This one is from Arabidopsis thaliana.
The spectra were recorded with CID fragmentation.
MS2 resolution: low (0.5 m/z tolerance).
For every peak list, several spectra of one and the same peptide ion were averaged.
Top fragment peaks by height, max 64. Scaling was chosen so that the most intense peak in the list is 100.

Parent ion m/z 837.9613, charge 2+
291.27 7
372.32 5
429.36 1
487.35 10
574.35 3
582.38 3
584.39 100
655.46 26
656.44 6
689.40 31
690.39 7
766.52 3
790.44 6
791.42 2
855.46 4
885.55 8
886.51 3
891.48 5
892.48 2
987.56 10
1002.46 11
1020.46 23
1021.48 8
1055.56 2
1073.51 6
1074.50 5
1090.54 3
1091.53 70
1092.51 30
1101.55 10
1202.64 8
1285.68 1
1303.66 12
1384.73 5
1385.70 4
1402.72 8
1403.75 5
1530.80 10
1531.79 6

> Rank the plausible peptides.
1. (+144.10)-QVTTDTTEAPPVK(+144.10), probability 99%

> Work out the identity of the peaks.
291.27 (y1); 487.35 (y3); 574.35 (b4); 584.39 (y4); 655.46 (y5); 656.44 (y5 isotope); 689.40 (b5); 690.39 (b5 isotope); 766.52 (y6-H2O); 790.44 (b6); 791.42 (b6 isotope); 885.55 (y7); 886.51 (y7 isotope); 891.48 (b7); 892.48 (b7 isotope); 1002.46 (b8-H2O); 1020.46 (b8); 1021.48 (b8 isotope); 1073.51 (b9-H2O); 1091.53 (b9); 1092.51 (b9 isotope); 1101.55 (y9); 1202.64 (y10); 1303.66 (y11); 1402.72 (y12); 1403.75 (y12 isotope)

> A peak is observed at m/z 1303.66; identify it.
At m/z 1303.66 the ion is y11, which denotes the last 11 residues (TTDTTEAPPVK), charge 1+.

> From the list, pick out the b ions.
b4, b5, b6, b7, b8 and b9.